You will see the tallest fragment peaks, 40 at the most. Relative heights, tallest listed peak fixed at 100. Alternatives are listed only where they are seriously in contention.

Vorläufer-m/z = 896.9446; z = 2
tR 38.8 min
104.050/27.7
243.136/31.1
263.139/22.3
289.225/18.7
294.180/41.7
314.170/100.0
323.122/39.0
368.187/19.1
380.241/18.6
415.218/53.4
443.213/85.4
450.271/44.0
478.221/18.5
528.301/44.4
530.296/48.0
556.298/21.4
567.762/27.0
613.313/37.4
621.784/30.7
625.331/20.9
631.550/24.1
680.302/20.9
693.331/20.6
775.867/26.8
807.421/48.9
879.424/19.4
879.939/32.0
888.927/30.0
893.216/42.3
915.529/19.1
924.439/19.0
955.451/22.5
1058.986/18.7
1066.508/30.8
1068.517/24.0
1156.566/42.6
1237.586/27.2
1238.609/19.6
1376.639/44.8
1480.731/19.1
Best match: LEAELGNMQGLVEDFK [firm, 99%]
PTMs: none; Chemical formula: C78H125N19O27S; Precursor mass error: +1.9 ppm; Explained intensity: 49%; Backbone bonds with an ion: 9 of 15; Source protein: Keratin, type II cytoskeletal 8 (KRT8, P05787); Protein positions: 161-176; Taxon: Homo sapiens; Observed mass: 1791.875 Da
Fragment assignments: {"294.180": "y2", "807.421": "y7", "1066.508": "y9", "1237.586": "y11", "775.867": "y14++", "243.136": "b2", "314.170": "b3", "443.213": "b4", "556.298": "b5", "613.313": "b6", "1156.566": "b11", "1238.609": "b12-NH3", "415.218": "a4", "528.301": "a5", "104.050": "imm M"}

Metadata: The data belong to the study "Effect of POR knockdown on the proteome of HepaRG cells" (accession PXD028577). The sample material stems from Homo sapiens. Sample conditions: strain: HepaRG; material: differentiated HepaRG cells. Protein digestion was performed with trypsin. The measurements were made on 6550 iFunnel Q-TOF LC/MS.